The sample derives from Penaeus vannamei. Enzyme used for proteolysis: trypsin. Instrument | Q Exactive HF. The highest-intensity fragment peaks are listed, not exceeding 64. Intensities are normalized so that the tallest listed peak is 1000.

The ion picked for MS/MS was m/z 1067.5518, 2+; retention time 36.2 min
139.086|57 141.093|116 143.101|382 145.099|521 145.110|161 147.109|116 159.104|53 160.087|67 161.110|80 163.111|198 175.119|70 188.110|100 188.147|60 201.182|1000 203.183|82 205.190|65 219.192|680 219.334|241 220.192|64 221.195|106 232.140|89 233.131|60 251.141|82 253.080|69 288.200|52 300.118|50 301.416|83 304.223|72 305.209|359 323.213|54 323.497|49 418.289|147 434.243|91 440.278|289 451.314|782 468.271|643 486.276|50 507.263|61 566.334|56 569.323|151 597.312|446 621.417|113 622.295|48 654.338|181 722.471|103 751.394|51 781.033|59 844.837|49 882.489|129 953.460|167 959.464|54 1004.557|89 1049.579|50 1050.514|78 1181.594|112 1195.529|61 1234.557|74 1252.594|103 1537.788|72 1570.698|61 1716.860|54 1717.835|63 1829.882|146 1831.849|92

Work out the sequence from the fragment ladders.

Precursor m/z 1067.5518, charge 2+, neutral mass 2133.089 Da.

Reading from the C-terminal end, the y series starts at water plus a proton (19.018):
y1 451.314: +432.296 = K(+304.21)
y3 621.417: +170.103 = perhaps A + V, or G + L/I (order unknown)
y4 722.471: +101.054 = T
y5 882.489: +160.018 = C(+57.02)
y? 1537.788: +655.299 = residues left unassigned
What is left from the last y ion to MH+: 596.31 = perhaps E + Y, after taking off the terminal +304.21 (order unknown)

Reading the b ions from the N-terminus, with a proton (1.007) as the start:
b1 468.271: +467.264 = Y with the terminal +304.21
b2 597.312: +129.041 = E
b3 654.338: +57.026 = G
b4 751.394: +97.056 = P
b6 953.460: +202.066 = perhaps A + M, or D + S (order unknown)
b? 1252.594: +299.134 = residues left unassigned
b? 1570.698: +318.104 = residues left unassigned
Whole peptide (MH+, less water) minus the last b ion: 545.39 = perhaps K(+304.21) + L/I (order unknown)

The complement of y 621.417 lies 57.01 from b 1570.698: G
The complement of y 451.314 lies 113.09 from b 1570.698: L/I

These steps get as far as (+304.21)-YEGP<202.066><299.134>C(+57.02)TGLK(+304.21), leaving the gaps open. I and L are not distinguished.

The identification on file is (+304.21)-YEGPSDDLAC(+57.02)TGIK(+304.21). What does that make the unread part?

202.066 Da is SD, whose residues add up to 202.059.
299.134 Da is DLA, whose residues add up to 299.148.
Calculated mass 2133.087 Da; observed 2133.089 Da.

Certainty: 0.99
Interpreted peaks: y(1) 451.314, b(1) 468.271, b(2) 597.312, cleaved tag 305.209, a(1) 440.278, b(3) 654.338, b(6) 953.460, a(2) 569.323, y(5) 882.489, y(3) 621.417, y(4) 722.471, b(9) 1252.594, y(12) 1537.788, b(12) 1570.698, b(4) 751.394, y(7)-NH3 1049.579, int PSD 300.118